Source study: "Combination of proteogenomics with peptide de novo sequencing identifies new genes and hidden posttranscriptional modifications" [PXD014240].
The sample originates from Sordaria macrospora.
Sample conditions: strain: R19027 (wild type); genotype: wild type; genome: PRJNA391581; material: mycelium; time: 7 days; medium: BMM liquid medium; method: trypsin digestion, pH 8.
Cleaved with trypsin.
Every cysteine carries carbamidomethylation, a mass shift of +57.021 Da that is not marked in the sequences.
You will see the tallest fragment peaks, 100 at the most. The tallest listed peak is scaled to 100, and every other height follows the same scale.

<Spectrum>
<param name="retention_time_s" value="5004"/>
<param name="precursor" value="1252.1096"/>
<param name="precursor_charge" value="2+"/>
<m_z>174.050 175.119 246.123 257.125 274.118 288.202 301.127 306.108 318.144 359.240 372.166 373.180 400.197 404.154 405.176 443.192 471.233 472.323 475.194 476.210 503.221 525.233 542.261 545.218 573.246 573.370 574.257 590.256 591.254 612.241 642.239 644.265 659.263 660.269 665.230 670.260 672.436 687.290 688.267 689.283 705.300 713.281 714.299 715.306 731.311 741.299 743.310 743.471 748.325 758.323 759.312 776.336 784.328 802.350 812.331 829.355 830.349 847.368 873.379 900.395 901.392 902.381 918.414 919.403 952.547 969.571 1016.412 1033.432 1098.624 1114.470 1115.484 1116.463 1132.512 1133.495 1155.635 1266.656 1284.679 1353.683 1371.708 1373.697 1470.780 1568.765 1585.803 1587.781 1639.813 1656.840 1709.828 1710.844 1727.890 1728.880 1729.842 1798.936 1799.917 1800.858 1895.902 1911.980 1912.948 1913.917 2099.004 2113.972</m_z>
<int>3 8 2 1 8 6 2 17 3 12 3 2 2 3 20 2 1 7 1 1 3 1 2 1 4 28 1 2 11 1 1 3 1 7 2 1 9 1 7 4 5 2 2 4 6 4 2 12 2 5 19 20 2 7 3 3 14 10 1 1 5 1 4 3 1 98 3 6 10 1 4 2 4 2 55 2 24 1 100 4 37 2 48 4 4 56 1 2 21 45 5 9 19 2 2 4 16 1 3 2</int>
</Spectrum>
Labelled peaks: y1 +R = 175.12, y2 +I = 288.20, y3 +A = 359.24, y4 +L = 472.32, y5 +T = 573.37, y6 +V = 672.44, y7 +A = 743.47, y9 +PE = 969.57, y10 +E = 1098.62, y11 +G = 1155.64, y12 +E = 1284.68, y13 +S = 1371.71, y14 +V = 1470.78, y15 +D = 1585.80, y16 +A = 1656.84, y17 +A = 1727.89, y19 +NA = 1912.95, b2 +SW[Dioxidation] = 306.11, b3 +V = 405.18, b4 +W = 591.25, b5 +N = 705.30, b6 +A = 776.34, b7 +A = 847.37, b8 +A = 918.41, b9 +D = 1033.43, b10 +V = 1132.51, y9-NH3 = 952.55, y12-H2O = 1266.66, y13-H2O = 1353.68, y15-NH3 = 1568.77, y16-NH3 = 1639.81, y17-NH3 = 1710.84, b4-H2O = 573.25, b5-H2O = 687.29, b5-NH3 = 688.27, b6-H2O = 758.32, b6-NH3 = 759.31, b7-H2O = 829.36, b7-NH3 = 830.35, b8-H2O = 900.40, b8-NH3 = 901.39, b9-NH3 = 1016.41, b10-NH3 = 1115.48, internal-NAA = 257.13, internal-WN = 301.13, internal-W[Dioxidation]V = 318.14, internal-WNA = 372.17, internal-VWN = 400.20, internal-VWNA = 471.23
Peptide call: SW[Dioxidation]VWNAAADVSEGEPEAVTLAIR - probable
Monoisotopic mass: 2502.2027 Da; Mass error: +0.8 ppm; Intensity explained: 79%; Backbone bonds with an ion: 20 of 22; Protein match: RanBD1 domain-containing protein (SMACR_01879, A0A8S8ZYP0); Taxon: Sordaria macrospora